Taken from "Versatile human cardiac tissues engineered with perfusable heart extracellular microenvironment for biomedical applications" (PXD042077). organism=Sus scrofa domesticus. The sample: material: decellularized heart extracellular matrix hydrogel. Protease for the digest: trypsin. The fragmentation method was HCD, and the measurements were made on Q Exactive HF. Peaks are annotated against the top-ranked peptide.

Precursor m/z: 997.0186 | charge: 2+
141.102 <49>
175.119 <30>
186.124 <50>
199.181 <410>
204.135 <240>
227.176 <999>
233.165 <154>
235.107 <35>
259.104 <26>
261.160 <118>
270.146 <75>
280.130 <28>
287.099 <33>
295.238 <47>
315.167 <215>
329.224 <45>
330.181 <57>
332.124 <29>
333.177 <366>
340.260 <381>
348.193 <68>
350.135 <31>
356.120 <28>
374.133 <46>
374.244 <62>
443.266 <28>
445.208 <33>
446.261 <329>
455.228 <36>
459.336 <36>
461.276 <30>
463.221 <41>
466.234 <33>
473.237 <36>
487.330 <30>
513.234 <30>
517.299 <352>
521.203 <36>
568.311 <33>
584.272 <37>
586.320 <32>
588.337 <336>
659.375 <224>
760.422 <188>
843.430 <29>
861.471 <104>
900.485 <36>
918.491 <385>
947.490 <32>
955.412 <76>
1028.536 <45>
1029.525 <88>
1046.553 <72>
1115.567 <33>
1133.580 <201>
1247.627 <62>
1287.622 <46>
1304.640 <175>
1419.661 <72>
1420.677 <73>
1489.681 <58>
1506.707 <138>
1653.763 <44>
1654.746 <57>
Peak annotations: 204.14 is y(1), 333.18 is y(2), 446.26 is y(3), 517.30 is y(4), 588.34 is y(5), 659.38 is y(6), 760.42 is y(7), 861.47 is y(8), 918.49 is y(9), 1046.55 is y(10), 1133.58 is y(11), 1247.63 is y(12), 1304.64 is y(13), 1506.71 is y(15), 1653.76 is y(16), 227.18 is b(2), 340.26 is b(3), 487.33 is b(4), 947.49 is b(9), 186.12 is y(1)-H2O, 315.17 is y(2)-H2O, 900.49 is y(9)-H2O, 1028.54 is y(10)-H2O, 1029.53 is y(10)-NH3, 1115.57 is y(11)-H2O, 1287.62 is y(13)-NH3, 1489.68 is y(15)-NH3, 843.43 is b(8)-NH3, 199.18 is a(2), 459.34 is a(4), 233.17 is int(LF-CO), 235.11 is int(FS), 259.10 is int(GNS), 261.16 is int(LF), 287.10 is int(DGN), 330.18 is int(LFS-H2O), 332.12 is int(FSD-H2O), 348.19 is int(LFS), 350.14 is int(FSD), 374.13 is int(SDGN), 374.24 is int(LLF), 461.28 is int(LLFS), 463.22 is int(LFSD)
Candidate peptides:
- LLLFSDGNSQGTTAAAIEK[Carbamidomethyl] (0.75)
- other (0.25)
Precursor neutral mass: 1992.023 Da